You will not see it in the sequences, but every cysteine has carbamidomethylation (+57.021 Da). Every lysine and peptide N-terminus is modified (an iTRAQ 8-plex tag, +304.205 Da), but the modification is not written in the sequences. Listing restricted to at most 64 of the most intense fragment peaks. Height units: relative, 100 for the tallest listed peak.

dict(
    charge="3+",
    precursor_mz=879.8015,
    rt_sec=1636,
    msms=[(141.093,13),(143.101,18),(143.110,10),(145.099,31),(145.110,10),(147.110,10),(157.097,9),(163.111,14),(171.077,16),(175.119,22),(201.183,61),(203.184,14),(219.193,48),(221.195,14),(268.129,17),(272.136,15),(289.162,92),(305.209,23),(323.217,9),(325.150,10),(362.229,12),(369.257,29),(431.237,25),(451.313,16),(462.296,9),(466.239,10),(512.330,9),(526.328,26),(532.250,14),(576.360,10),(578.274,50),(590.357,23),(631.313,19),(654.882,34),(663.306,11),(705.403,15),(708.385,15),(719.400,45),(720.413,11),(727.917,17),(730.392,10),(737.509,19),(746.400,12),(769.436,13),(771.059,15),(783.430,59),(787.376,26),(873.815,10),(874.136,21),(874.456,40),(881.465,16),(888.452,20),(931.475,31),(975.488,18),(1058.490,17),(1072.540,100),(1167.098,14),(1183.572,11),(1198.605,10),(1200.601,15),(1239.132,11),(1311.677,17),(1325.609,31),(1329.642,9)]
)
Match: KWQQEEQPSGTVVQDNR, probability 0.99
Monoisotopic mass: 2636.3768 Da; Precursor error: +2.2 ppm; Explained intensity: 44%; Bond coverage: 14 of 16; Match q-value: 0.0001; Measured neutral mass: 2636.383 Da; Cleavage: one end was not made by the enzyme
Fragment annotation: {"175.119": "y1", "289.162": "y2", "532.250": "y4", "631.313": "y5", "730.392": "y6", "888.452": "y8", "975.488": "y9", "1072.540": "y10", "1200.601": "y11", "1329.642": "y12", "737.509": "b1", "369.257": "b1++", "462.296": "b2++", "526.328": "b3++", "590.357": "b4++", "654.882": "b5++", "719.400": "b6++", "783.430": "b7++", "272.136": "y2-NH3", "1183.572": "y11-NH3", "874.136": "prec-NH3+++"}

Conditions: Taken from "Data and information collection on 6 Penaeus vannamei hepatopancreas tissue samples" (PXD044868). Species sampled: Penaeus vannamei. Experimental condition: material: hepatopancreas; treatment: white spot syndrome virus infection; time: 12 h post infection. The proteins had been digested by trypsin. MS/MS acquired on Q Exactive HF.